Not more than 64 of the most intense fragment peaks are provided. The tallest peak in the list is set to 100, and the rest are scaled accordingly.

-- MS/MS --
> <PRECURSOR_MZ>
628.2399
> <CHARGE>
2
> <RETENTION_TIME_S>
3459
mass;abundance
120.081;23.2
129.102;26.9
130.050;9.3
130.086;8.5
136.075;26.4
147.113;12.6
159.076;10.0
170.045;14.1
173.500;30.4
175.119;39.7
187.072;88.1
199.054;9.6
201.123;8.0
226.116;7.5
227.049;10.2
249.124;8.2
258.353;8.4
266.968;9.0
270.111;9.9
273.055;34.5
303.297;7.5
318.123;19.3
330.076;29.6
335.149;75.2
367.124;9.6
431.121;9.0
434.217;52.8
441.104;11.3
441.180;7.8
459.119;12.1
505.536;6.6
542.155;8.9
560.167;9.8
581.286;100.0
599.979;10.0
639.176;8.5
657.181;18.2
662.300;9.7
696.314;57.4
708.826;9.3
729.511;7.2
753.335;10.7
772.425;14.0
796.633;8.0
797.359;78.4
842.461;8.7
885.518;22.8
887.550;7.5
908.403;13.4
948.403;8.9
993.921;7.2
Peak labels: 175.119 -> y1; 335.149 -> y2; 434.217 -> y3; 581.286 -> y4; 696.314 -> y5; 797.359 -> y6; 273.055 -> b2; 330.076 -> b3; 459.119 -> b4; 560.167 -> b5; 318.123 -> y2-NH3; 908.403 -> y7-H2O; 441.104 -> b4-H2O; 542.155 -> b5-H2O; 657.181 -> b6-H2O; 431.121 -> a4; 159.076 -> int EG-CO; 187.072 -> int EG; 120.081 -> imm F
Match: C(+39.99)EGETDFVC(+57.02)R, more likely than not, 75%
Precursor neutral mass: 1254.465 Da

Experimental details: Sampled organism(s): Mus musculus. The sample: strain: CD-1 IGS. The protease here was trypsin. Instrument of acquisition: Orbitrap Fusion.